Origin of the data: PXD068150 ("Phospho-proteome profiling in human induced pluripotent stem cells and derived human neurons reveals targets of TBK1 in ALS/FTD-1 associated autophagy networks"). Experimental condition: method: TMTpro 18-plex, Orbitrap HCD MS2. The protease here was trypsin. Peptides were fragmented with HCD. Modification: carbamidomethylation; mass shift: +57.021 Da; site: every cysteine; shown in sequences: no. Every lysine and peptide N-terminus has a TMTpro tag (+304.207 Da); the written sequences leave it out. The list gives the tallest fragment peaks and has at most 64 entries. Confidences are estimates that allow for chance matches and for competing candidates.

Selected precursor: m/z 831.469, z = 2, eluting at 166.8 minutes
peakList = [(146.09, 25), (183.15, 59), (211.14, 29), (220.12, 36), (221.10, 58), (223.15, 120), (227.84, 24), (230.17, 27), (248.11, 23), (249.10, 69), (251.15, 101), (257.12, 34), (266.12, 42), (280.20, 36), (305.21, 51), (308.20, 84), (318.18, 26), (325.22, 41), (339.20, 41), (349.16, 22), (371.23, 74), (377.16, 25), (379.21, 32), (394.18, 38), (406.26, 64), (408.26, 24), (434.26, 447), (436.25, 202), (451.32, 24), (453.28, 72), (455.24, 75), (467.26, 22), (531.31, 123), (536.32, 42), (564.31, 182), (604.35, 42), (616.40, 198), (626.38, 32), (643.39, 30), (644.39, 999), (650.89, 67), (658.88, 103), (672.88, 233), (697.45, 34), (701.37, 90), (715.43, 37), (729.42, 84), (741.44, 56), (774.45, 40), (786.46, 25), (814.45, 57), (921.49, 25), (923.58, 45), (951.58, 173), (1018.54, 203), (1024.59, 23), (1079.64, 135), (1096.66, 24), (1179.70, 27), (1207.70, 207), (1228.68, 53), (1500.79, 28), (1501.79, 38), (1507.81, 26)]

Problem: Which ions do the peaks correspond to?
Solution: 644.39 = b3+, 434.26 = b1+, 672.88 = b9++, 1207.70 = b8+, 1018.54 = y8+, 436.25 = int(PPIQ), 616.40 = a3+, 564.31 = int(PPIQQ), 951.58 = b6+, 1079.64 = b7+, 531.31 = b2+, 223.15 = int(HI-CO), 251.15 = int(HI), 701.37 = int(PPIQQH), 729.42 = b10++, 308.20 = int(PLP), 455.24 = y3+, 406.26 = a1+, 183.15 = int(PL-CO), 741.44 = b4+, 1228.68 = y10+, 305.21 = tag ion, 923.58 = a6+, 266.12 = int(QH), 339.20 = int(PIQ), 394.18 = int(QQH), 257.12 = int(QQ), 626.38 = b3-H2O+, 379.21 = int(QHI), 211.14 = int(PL), 1179.70 = a8+, 318.18 = y2+, 921.49 = y7+, 467.26 = int(PIQQ)

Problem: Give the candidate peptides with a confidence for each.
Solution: EPLPPIQQHIW, almost certain

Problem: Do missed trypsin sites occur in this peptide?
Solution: The peptide contains none.

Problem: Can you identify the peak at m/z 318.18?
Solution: m/z 318.18 is identified as y2+, representing the last 2 residues (IW), charge 1+.

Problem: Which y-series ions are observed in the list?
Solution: y2, y3, y7, y8 and y10.